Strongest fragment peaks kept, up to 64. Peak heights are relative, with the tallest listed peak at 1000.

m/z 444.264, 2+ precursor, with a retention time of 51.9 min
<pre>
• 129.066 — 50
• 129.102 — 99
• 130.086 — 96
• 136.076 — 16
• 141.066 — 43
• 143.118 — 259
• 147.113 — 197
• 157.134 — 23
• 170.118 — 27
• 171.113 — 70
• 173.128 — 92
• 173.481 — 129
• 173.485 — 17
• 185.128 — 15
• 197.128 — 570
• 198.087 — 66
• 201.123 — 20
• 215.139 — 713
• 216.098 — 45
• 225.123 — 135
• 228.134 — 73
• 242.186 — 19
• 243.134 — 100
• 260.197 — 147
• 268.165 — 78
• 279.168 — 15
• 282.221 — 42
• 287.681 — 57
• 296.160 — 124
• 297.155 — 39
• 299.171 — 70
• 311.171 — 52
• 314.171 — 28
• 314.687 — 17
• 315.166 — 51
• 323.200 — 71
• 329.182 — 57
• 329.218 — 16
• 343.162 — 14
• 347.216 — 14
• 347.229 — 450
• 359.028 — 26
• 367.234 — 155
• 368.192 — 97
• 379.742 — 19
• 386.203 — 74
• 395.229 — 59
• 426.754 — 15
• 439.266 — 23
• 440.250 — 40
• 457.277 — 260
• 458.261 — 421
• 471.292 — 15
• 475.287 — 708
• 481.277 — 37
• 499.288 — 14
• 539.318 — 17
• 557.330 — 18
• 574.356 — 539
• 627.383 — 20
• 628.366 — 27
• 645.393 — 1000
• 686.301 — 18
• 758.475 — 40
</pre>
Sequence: ELAVQSLK
Est. probability: 99%
Modified residues: none; Molecular formula: C39H70N10O13; Explained intensity: 81%; Bond coverage: 7 of 7; Measured neutral mass: 886.513 Da
Ion assignments:
<pre>
• 129.066 — 50 [?]
• 129.102 — 99 [y1-H2O]
• 130.086 — 96 [y1-NH3]
• 136.076 — 16 [?]
• 141.066 — 43 [?]
• 143.118 — 259 [int AV-CO]
• 147.113 — 197 [y1]
• 157.134 — 23 [int LA-CO]
• 170.118 — 27 [?]
• 171.113 — 70 [int AV]
• 173.128 — 92 [int SL-CO]
• 173.481 — 129 [?]
• 173.485 — 17 [?]
• 185.128 — 15 [int LA]
• 197.128 — 570 [?]
• 198.087 — 66 [int QS-H2O]
• 201.123 — 20 [int SL]
• 215.139 — 713 [a2]
• 216.098 — 45 [int QS]
• 225.123 — 135 [b2-H2O]
• 228.134 — 73 [int VQ]
• 242.186 — 19 [y2-H2O]
• 243.134 — 100 [b2]
• 260.197 — 147 [y2]
• 268.165 — 78 [?]
• 279.168 — 15 [y5-NH3++]
• 282.221 — 42 [?]
• 287.681 — 57 [y5++]
• 296.160 — 124 [b3-H2O]
• 297.155 — 39 [int VQS-H2O]
• 299.171 — 70 [int AVQ]
• 311.171 — 52 [int QSL-H2O]
• 314.171 — 28 [b3]
• 314.687 — 17 [y6-NH3++]
• 315.166 — 51 [int VQS]
• 323.200 — 71 [y6++]
• 329.182 — 57 [int QSL]
• 329.218 — 16 [y3-H2O]
• 343.162 — 14 [?]
• 347.216 — 14 [?]
• 347.229 — 450 [y3]
• 359.028 — 26 [?]
• 367.234 — 155 [?]
• 368.192 — 97 [?]
• 379.742 — 19 [y7++]
• 386.203 — 74 [int AVQS]
• 395.229 — 59 [b4-H2O]
• 426.754 — 15 [?]
• 439.266 — 23 [?]
• 440.250 — 40 [?]
• 457.277 — 260 [y4-H2O]
• 458.261 — 421 [y4-NH3]
• 471.292 — 15 [?]
• 475.287 — 708 [y4]
• 481.277 — 37 [?]
• 499.288 — 14 [?]
• 539.318 — 17 [?]
• 557.330 — 18 [y5-NH3]
• 574.356 — 539 [y5]
• 627.383 — 20 [y6-H2O]
• 628.366 — 27 [y6-NH3]
• 645.393 — 1000 [y6]
• 686.301 — 18 [?]
• 758.475 — 40 [y7]
</pre>

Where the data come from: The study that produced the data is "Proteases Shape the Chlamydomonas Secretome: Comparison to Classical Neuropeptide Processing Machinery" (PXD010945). The biological material was derived from Chlamydomonas reinhardtii. The sample: material: soluble secretome of mating gametes; extract: SDS-PAGE gel slice, tryptic digest. Proteins were proteolysed with trypsin. Recorded with HCD fragmentation (instrument: Orbitrap Fusion).